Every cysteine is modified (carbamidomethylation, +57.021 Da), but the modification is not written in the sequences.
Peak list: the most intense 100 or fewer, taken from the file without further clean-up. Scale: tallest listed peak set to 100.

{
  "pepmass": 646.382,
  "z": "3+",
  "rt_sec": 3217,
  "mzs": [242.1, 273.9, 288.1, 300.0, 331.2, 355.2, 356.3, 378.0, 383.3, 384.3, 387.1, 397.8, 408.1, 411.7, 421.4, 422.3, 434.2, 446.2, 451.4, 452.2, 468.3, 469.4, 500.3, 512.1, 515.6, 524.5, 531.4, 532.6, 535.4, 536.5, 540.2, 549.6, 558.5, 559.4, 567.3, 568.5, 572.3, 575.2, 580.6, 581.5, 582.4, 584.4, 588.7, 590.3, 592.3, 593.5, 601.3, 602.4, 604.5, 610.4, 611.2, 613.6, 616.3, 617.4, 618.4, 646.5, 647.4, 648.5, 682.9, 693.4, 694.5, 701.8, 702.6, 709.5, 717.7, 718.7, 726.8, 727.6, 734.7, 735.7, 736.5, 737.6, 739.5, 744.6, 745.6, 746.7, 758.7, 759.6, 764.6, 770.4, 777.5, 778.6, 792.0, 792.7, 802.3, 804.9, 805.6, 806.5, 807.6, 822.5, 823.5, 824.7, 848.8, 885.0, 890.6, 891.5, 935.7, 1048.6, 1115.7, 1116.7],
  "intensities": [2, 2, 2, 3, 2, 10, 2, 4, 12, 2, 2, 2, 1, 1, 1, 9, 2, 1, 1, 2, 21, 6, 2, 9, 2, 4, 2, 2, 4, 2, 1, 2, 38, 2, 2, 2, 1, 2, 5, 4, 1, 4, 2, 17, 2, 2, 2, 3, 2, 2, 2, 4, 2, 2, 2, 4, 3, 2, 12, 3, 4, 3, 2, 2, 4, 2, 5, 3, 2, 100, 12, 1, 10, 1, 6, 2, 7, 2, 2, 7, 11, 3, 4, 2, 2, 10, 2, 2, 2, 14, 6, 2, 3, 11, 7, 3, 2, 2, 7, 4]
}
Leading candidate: IKILPEQPQLELLSTSK - 0.99
Monoisotopic mass: 1936.1245 Da; Bonds covered: 8 of 16; Protein's organism: Saccharomyces cerevisiae; Neutral mass: 1936.124 Da; Residues the ladder does not order: I1-I3, P5-E6, P8-Q9, E11-L12, S14-K17
Fragment ions: 355.2 = b3; 356.3 = b3 iso1; 422.3 = y4; 468.3 = b4; 469.4 = b4 iso1; 535.4 = y5; 536.5 = y5 iso1; 558.5 = y10²⁺; 694.5 = b6; 735.7 = y13²⁺; 758.7 = b13²⁺; 777.5 = y7; 778.6 = y7 iso1; 792.0 = y14²⁺; 822.5 = b7; 823.5 = b7 iso1; 890.6 = y8; 891.5 = y8 iso1; 1115.7 = y10; 1116.7 = y10 iso1

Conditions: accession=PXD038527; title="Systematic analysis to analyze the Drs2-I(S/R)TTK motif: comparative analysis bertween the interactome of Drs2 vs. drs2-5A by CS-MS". Species sampled: Saccharomyces cerevisiae. Conditions of this sample: material: cells; treatment: DSSO crosslinking 2.5 mM; extract: GFP-Trap pull-down. Protein cleavage by trypsin. The peptide ions were fragmented by CID; the mass spectrometer was LTQ Orbitrap Velos. MS2 resolution: low (0.5 m/z tolerance).